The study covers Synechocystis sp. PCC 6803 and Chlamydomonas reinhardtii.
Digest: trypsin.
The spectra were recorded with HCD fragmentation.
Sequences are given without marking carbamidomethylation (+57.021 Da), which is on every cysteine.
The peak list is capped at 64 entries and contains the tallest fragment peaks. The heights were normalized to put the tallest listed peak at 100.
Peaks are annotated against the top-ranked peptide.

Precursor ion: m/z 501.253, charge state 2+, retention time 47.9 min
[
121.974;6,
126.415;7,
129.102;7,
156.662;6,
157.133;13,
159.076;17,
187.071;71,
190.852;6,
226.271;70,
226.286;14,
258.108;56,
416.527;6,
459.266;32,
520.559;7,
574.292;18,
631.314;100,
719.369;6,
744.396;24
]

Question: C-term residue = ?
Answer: Arginine, R.

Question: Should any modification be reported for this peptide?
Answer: Yes, it has deamidation on N6.

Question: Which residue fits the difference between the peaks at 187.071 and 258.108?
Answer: Difference 71.037, in line with alanine (A) (residue mass 71.037).

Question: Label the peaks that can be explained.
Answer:
a2	159.08
b2	187.07
b3	258.11
y5	459.27
y6	574.29
y7	631.31
y8	744.40

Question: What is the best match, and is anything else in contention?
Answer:
1. DAALGN[Deamidated]GGLGR, probability 0.99